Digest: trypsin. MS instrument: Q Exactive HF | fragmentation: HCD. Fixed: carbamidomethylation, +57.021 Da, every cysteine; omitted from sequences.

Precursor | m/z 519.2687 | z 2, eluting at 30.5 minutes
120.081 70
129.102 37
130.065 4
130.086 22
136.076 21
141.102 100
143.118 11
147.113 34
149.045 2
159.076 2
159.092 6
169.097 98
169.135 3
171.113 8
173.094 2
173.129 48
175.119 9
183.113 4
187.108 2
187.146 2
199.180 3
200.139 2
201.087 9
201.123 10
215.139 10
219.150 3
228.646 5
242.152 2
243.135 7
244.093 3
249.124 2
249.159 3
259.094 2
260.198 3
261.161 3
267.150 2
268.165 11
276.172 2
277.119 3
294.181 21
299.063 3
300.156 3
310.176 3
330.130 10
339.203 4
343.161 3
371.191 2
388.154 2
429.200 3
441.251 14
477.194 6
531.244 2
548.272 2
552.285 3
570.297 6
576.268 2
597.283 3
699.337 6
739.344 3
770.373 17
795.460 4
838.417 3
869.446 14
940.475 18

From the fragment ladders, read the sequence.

The precursor m/z of 519.2687 at charge 2+ translates to a neutral mass of 1036.523 Da.

Take water plus a proton (19.018) as the start and read the y series from the C-terminus:
y1 147.113: +128.095 = K
y2 294.181: +147.068 = F
y3 441.251: +147.070 = F
y4 570.297: +129.046 = E
y5 699.337: +129.040 = E
y6 770.373: +71.036 = A
y7 869.446: +99.073 = V
y8 940.475: +71.029 = A
From the final y ion to the whole peptide (MH+): 97.06 = P

In the b series, reading runs from the N-terminus and begins at a proton (1.007):
b2 169.097: +168.090 = possibly A + P
b3 268.165: +99.068 = V
b4 339.203: +71.038 = A
b6 597.283: +258.080 = possibly E + E
Difference between MH+ less water and the last b ion: 422.24 = residues left unassigned

The match is PAVAEEFFK (calculated mass 1036.523 Da).

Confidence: 0.99
Assignments: immonium F 120.081 | y1-H2O 129.102 | y1-NH3 130.086 | a2 141.102 | int. AV-CO 143.118 | y1 147.113 | b2 169.097 | int. AV 171.113 | int. AE-CO 173.094 | int. AE 201.087 | int. AVA 242.152 | int. EF-CO 249.124 | int. EE 259.094 | b3 268.165 | y2-H2O 276.172 | int. EF 277.119 | y2 294.181 | int. VAE 300.156 | int. AEE 330.130 | b4 339.203 | int. AVAE 371.191 | int. VAEE 429.200 | y3 441.251 | y4-H2O 552.285 | y4 570.297 | b6 597.283 | y5 699.337 | y6 770.373 | y7 869.446 | y8 940.475